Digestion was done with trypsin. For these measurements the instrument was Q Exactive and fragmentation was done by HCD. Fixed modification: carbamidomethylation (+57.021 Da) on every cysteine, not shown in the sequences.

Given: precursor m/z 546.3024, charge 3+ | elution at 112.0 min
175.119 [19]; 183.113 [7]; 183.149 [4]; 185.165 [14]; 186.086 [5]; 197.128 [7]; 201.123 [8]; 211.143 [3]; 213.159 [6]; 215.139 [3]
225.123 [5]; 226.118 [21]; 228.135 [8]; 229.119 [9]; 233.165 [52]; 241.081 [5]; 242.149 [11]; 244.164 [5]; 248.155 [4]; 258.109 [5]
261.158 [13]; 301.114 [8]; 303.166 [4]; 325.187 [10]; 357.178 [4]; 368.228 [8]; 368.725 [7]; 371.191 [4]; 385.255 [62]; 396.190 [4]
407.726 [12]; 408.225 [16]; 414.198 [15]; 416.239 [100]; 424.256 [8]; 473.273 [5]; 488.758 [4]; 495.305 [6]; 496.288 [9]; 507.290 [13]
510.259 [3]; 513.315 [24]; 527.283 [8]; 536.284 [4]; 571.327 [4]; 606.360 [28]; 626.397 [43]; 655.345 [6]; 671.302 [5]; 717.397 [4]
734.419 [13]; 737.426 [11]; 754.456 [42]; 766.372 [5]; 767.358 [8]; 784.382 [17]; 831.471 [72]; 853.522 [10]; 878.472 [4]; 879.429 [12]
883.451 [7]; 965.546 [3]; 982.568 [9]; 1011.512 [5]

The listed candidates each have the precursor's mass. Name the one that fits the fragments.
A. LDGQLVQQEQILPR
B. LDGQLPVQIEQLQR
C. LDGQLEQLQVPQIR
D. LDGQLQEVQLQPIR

D, LDGQLQEVQLQPIR.

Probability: 90%
Assigned peaks: 385.255 (y3) | 626.397 (y5) | 754.456 (y6) | 513.315 (y4) | 175.119 (y1) | 784.382 (b7) | 414.198 (b4) | 737.426 (y6-NH3) | 853.522 (y7) | 229.119 (b2) | 982.568 (y8) | 496.288 (y4-NH3) | 201.123 (a2) | 301.114 (int(DGQ)) | 527.283 (b5) | 767.358 (b7-NH3) | 368.228 (y3-NH3) | 883.451 (b8) | 655.345 (b6) | 495.305 (y4-H2O) | 1011.512 (b9) | 766.372 (b7-H2O) | 357.178 (int(QEV)) | 371.191 (int(LQE)) | 396.190 (b4-H2O) | 965.546 (y8-NH3) | 510.259 (b5-NH3)